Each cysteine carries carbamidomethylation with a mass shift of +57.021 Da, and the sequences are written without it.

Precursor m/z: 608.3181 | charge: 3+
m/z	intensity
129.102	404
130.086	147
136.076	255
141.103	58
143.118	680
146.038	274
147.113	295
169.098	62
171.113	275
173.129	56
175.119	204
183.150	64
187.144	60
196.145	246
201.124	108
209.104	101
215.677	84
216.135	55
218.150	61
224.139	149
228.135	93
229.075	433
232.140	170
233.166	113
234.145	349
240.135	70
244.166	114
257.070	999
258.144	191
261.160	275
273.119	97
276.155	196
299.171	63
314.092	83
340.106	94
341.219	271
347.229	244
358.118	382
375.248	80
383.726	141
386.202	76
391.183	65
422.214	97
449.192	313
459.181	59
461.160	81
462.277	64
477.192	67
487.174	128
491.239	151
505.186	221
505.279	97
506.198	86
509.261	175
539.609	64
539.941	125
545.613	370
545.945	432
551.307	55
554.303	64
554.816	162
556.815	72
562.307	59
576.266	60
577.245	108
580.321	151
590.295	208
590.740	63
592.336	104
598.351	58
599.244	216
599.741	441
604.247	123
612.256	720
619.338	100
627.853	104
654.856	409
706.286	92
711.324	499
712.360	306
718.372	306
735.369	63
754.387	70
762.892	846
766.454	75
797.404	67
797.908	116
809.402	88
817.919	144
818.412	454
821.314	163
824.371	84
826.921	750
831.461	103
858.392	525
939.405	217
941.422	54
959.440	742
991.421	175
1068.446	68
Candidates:
* AVQTDAEVHRLELEGR: 99%
Mods: none; Chemical formula: C76H127N25O27; Calculated monoisotopic mass: 1821.9333 Da; Error: -0.5 ppm; Explained intensity: 24%; Order taken from the database: A1-V2, H9-E14
Peak labels: 175.119 is y1 +R | 232.140 is y2 +G | 505.279 is y8 2+ | 554.816 is y9 2+ +V | 619.338 is y10 2+ +E | 654.856 is y11 2+ +A | 712.360 is y12 2+ +D | 762.892 is y13 2+ +T | 826.921 is y14 2+ +Q | 171.113 is b2 +AV | 299.171 is b3 +Q | 754.387 is y13-NH3 2+ | 817.919 is y14-H2O 2+ | 818.412 is y14-NH3 2+ | 143.118 is a2

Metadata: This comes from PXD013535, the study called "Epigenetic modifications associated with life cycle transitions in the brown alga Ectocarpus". The sample under study is from Ectocarpus siliculosus. Experimental condition: strain: Ec32; material: histones from isolated nuclei; extract: acid-extracted histones, SDS-PAGE gel band, protease digest. The digest was prepared with trypsin. Acquisition: HCD on Q Exactive HF-X.